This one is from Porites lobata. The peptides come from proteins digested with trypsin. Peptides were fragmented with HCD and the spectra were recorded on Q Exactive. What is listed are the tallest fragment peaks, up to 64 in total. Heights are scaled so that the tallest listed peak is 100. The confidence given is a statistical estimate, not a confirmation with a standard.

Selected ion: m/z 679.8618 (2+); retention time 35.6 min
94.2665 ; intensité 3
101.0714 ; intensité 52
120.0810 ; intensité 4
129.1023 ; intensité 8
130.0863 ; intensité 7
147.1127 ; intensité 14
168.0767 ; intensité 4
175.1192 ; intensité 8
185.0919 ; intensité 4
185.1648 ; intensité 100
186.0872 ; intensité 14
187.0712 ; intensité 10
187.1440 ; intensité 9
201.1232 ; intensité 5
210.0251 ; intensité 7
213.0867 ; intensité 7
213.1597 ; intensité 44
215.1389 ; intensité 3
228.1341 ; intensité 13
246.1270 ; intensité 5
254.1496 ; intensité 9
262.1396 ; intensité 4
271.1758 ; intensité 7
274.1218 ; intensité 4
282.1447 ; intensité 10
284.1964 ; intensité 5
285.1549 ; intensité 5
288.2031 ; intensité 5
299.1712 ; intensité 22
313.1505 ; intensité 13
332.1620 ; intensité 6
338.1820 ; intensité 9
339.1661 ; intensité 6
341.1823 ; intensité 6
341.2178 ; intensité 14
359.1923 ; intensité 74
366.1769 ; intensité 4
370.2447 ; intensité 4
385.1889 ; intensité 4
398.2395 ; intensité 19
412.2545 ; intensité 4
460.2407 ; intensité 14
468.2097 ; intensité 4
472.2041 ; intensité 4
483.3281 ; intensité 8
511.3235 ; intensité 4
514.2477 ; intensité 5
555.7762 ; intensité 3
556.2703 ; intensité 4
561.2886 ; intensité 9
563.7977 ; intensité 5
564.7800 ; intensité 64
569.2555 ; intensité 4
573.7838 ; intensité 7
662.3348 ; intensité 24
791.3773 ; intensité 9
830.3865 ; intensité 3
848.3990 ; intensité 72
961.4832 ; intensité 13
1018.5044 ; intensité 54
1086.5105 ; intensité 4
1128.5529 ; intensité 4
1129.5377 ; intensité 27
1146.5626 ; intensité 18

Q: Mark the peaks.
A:
m/z 147.11: y1
m/z 262.14: y2
m/z 359.19: y3
m/z 460.24: y4
m/z 561.29: y5
m/z 662.33: y6
m/z 791.38: y7
m/z 848.40: y8
m/z 961.48: y9
m/z 1018.50: y10
m/z 1146.56: y11
m/z 573.78: y11 2+
m/z 213.16: b2
m/z 341.22: b3
m/z 398.24: b4
m/z 511.32: b5
m/z 129.10: y1-H2O
m/z 130.09: y1-NH3
m/z 341.18: y3-H2O
m/z 830.39: y8-H2O
m/z 1128.55: y11-H2O
m/z 1129.54: y11-NH3
m/z 564.78: y11-H2O 2+
m/z 185.16: a2
m/z 370.24: a4
m/z 483.33: a5
m/z 185.09: int. PD-CO
m/z 186.09: int. QG
m/z 187.07: int. GE
m/z 213.09: int. PD
m/z 228.13: int. VQ
m/z 285.15: int. VQG
m/z 299.17: int. QGI
m/z 101.07: imm(Q)

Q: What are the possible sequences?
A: {"LVQGIGETTTPDK": "almost certain"}